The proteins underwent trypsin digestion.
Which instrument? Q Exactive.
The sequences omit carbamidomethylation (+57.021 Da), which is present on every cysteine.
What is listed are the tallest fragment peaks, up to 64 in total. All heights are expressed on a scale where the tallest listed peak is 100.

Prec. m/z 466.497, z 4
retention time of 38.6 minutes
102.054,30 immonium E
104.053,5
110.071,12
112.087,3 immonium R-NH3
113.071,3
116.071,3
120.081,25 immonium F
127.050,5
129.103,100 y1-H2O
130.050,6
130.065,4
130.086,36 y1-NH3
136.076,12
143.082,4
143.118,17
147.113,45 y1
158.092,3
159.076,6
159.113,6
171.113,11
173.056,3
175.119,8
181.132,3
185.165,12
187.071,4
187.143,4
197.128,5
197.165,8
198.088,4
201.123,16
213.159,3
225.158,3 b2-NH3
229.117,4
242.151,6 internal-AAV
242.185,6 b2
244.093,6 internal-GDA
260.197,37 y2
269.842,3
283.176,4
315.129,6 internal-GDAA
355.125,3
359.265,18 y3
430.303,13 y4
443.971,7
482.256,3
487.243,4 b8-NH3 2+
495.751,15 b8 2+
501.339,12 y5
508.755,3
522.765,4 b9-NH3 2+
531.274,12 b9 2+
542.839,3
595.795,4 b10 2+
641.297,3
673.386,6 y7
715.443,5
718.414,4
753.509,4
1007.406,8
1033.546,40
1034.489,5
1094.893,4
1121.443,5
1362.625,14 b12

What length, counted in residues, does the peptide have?
17 residues.

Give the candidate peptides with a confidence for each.
KLNFERDSAEGDAAVLK
ID confidence: 99%

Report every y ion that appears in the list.
y1, y2, y3, y4, y5 and y7.